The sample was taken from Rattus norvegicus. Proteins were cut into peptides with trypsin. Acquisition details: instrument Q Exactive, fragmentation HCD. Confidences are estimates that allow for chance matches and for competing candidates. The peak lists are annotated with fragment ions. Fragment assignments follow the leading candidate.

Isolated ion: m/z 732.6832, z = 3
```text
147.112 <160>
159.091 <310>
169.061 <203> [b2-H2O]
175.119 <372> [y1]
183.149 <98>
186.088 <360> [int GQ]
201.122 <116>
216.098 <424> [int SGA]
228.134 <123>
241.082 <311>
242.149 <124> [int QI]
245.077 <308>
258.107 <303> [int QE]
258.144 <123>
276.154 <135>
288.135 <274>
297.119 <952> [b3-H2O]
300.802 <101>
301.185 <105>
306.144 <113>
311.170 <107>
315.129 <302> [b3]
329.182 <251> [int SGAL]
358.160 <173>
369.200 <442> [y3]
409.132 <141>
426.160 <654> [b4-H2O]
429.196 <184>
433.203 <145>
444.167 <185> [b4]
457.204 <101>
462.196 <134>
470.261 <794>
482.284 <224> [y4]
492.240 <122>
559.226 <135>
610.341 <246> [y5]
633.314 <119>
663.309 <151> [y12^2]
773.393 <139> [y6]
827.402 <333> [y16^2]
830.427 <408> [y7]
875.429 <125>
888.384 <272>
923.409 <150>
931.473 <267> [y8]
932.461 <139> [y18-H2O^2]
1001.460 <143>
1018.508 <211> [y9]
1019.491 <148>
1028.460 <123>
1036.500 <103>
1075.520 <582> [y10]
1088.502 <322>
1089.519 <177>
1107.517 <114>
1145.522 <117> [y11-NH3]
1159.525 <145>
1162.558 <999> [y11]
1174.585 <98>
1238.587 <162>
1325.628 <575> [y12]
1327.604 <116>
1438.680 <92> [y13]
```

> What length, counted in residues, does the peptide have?
The peptide has 21 residues.

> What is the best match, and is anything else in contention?
EGQEVSGALYSGSTGYQIGHR
Confidence in the match: 99%
Another precursor seems to contribute: GTFASLSELHC(+57.02)DK, 2+, precursor 732.84. Ions: 147.112 y1 | 306.144 b3 | 559.226 y4 | 888.384 y7 | 1088.502 y9